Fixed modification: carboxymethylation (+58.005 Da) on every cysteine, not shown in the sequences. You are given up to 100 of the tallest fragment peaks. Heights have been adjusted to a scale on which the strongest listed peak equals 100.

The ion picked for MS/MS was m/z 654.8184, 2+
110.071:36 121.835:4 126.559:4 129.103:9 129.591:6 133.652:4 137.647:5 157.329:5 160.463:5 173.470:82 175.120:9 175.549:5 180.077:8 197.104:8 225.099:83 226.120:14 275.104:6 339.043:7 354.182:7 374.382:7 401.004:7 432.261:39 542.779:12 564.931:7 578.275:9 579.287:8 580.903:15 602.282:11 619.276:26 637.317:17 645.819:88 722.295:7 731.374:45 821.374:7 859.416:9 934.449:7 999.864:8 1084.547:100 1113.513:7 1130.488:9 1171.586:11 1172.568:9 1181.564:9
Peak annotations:
- y1 +R, 175.120
- y4 +GSL, 432.261
- y7 +PSN[+0.9840], 731.374
- y8 +Q, 859.416
- y10 +PQ, 1084.547
- y10++, 542.779
- y11 +S, 1171.586
- b2 +HS, 225.099
- b5 +PQQ, 578.275
- a2, 197.104
- p-H2O++, 645.819
- PQ internal, 226.120
- PQQ internal, 354.182
- imm. H, 110.071
Leading candidate: HSPQQPSN[+0.9840]GSLR, probability 98%
Monoisotopic mass: 1307.6218 Da | Cleavages seen: 6 of 11 | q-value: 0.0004 | Species: Homo sapiens | Observed mass: 1307.622 Da

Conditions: The sample is from Homo sapiens. Enzyme used for proteolysis: trypsin. Spectra from Orbitrap Fusion.